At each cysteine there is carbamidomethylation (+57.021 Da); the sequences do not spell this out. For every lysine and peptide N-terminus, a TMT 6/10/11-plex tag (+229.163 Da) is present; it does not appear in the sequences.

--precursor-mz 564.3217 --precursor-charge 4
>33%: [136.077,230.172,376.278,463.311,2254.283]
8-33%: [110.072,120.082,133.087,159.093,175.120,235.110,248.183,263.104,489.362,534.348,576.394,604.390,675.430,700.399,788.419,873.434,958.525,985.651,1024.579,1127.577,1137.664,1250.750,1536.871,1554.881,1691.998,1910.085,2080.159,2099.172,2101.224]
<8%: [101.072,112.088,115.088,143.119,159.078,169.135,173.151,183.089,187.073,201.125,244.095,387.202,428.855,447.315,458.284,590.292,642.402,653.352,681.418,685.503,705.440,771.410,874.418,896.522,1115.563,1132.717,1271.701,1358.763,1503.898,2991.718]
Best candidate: DAAGRPVQLLLGQYRPDR
Confidence: high
Elemental formula: C96[13C]4H165N30[15N]O28
Theoretical neutral mass: 2253.2545 Da
Precursor mass error: +1.4 ppm
Explained intensity: 43%
Species: Cupriavidus necator
Matched peaks: immonium Q = 101.072 | immonium R-NH3 = 112.088 | immonium Y = 136.077 | y1 = 175.120 | whole tag = 230.172 | y3 = 387.202 | b5 = 700.399 | y7-H2O = 873.434 | y7-NH3 = 874.418 | b7 = 896.522 | b8 = 1024.579 | b9 = 1137.664 | b10 = 1250.750 | y11 = 1358.763 | y13-H2O = 1536.871 | y13 = 1554.881 | y17 = 1910.085 | b17 = 2080.159 | parent = 2254.283

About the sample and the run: Organism(s): Cupriavidus necator H16. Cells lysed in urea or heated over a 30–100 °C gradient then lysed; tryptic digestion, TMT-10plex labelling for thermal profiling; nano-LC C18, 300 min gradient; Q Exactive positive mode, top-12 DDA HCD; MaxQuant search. Experimental condition: strain: H16; material: cells. The digesting enzyme was trypsin. Measurements were performed with Q Exactive as the instrument. Multiply charged fragments may be listed at their singly charged m/z, since the data were charge-deconvoluted.